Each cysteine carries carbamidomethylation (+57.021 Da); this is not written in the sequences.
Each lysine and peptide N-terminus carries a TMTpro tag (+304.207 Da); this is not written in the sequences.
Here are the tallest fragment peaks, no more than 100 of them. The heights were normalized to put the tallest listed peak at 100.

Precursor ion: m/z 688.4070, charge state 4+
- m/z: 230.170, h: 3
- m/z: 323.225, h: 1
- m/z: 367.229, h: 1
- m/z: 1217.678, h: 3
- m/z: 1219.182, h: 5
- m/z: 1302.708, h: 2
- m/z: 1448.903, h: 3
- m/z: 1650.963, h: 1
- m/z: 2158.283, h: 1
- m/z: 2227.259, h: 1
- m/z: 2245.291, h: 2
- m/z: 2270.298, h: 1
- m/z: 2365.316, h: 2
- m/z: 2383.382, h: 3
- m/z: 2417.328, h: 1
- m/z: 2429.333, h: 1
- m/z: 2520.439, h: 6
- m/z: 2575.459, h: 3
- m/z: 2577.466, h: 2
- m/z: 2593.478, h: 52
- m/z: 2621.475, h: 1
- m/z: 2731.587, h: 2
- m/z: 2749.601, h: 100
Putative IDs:
* ASEPSKTSSSAPEKK (0.60)
Precursor neutral mass: 2749.599 Da
Fragment assignments:
2270.298 y13-H2O

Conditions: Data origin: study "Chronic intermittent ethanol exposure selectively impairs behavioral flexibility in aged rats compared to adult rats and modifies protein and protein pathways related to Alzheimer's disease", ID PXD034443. Derived from Rattus norvegicus. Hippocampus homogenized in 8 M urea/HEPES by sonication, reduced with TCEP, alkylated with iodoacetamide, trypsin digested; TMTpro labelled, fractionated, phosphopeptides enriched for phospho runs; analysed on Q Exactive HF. Conditions of this sample: material: hippocampus; time: young adult (8 weeks old at start); tmt mix: ethanol gavage and water gavage rats; fraction: 8. Peptides were produced with trypsin as the protease. For these measurements the instrument was Q Exactive HF.